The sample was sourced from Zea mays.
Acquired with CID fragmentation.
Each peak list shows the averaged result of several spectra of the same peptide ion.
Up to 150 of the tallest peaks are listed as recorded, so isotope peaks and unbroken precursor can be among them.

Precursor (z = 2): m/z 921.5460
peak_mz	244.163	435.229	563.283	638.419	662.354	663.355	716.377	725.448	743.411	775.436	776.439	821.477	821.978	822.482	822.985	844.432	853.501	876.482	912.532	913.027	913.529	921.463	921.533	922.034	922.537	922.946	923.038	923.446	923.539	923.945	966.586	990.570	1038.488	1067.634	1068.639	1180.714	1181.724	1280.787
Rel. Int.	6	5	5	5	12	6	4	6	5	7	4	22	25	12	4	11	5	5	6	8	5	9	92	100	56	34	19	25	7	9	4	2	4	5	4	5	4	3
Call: LSPHQVLTLQSPIALPK 99%
Calculated monoisotopic mass: 1841.0775 Da; Share of listed intensity explained: 80%; Backbone bonds with an ion: 11 of 16; Order not fixed by the main ion series: L1-S2, P3-H4, P12-A14, P16-K17
Peak assignments: 922.034 precursor 2+ isotope, 921.533 precursor 2+, 922.537 precursor 2+ 2nd isotope, 821.978 y15 2+ isotope, 821.477 y15 2+, 923.038 precursor 2+ 3rd isotope, 822.482 y15 2+ 2nd isotope, 662.354 b6, 913.027 precursor-NH3 2+, 775.436 b7, 663.355 b6 isotope, 244.163 y2, 912.532 precursor-H2O 2+, 725.448 y7, 563.283 b5, 853.501 y8, 913.529 precursor-NH3 2+ isotope, 743.411 b14 2+, 435.229 b4, 638.419 y6, 876.482 b8, 1180.714 y11, 1067.634 y10, 1068.639 y10 isotope, 966.586 y9, 1181.724 y11 isotope, 822.985 y15 2+ 3rd isotope, 776.439 b7 isotope